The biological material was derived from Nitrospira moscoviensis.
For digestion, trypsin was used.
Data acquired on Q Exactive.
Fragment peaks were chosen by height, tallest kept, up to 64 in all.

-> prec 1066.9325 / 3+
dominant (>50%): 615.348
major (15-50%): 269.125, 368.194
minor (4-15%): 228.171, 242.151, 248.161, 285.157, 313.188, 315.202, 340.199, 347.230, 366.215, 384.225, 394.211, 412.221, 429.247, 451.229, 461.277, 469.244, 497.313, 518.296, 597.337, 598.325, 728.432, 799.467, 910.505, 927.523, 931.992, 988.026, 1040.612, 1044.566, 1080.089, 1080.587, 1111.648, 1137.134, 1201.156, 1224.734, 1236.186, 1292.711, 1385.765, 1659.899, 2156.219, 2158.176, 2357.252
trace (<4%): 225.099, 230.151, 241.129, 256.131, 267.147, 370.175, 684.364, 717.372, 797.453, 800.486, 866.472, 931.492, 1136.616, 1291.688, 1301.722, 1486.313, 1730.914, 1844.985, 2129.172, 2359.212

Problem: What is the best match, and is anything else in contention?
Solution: KVSNPASLEVAGFRNQYLIALQALPGNVTK
Match probability: 0.99

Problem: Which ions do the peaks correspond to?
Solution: 228.171 = b2; 230.151 = y2-H2O; 242.151 = internal-LQ; 248.161 = y2; 256.131 = internal-PAS; 269.125 = internal-PGN; 313.188 = internal-ALQ; 315.202 = b3; 347.230 = y3; 368.194 = internal-PGNV; 370.175 = internal-SNPA; 384.225 = internal-ALQA; 412.221 = b4-NH3; 429.247 = b4; 461.277 = y4; 469.244 = internal-PGNVT; 518.296 = y5; 597.337 = b6; 598.325 = y6-NH3; 615.348 = y6; 684.364 = b7; 728.432 = y7; 797.453 = b8; 799.467 = y8; 910.505 = y9-NH3; 927.523 = y9; 931.492 = b17 2+; 931.992 = b17 2+ isotope; 988.026 = b18 2+; 1040.612 = y10; 1044.566 = b19 2+; 1080.089 = b20 2+; 1080.587 = b20 2+ isotope; 1111.648 = y11; 1136.616 = b21 2+; 1137.134 = y21 2+; 1224.734 = y12; 1236.186 = b23 2+; 1292.711 = b24 2+; 1301.722 = y24 2+; 1385.765 = y26 2+; 1486.313 = y28 2+; 2156.219 = y20-H2O

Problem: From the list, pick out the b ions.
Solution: b2, b3, b4, b6, b7, b8, b17, b18, b19, b20, b21, b23 and b24.

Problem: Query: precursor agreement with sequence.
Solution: A theoretical m/z of 1066.9260 puts the error at +6.1 ppm.

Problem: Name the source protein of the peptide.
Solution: Lipoprotein (NITMOv2_3711, A0A0K2GGL1), residues 178 to 207.

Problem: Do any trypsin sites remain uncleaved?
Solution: 2: after K1 and R14.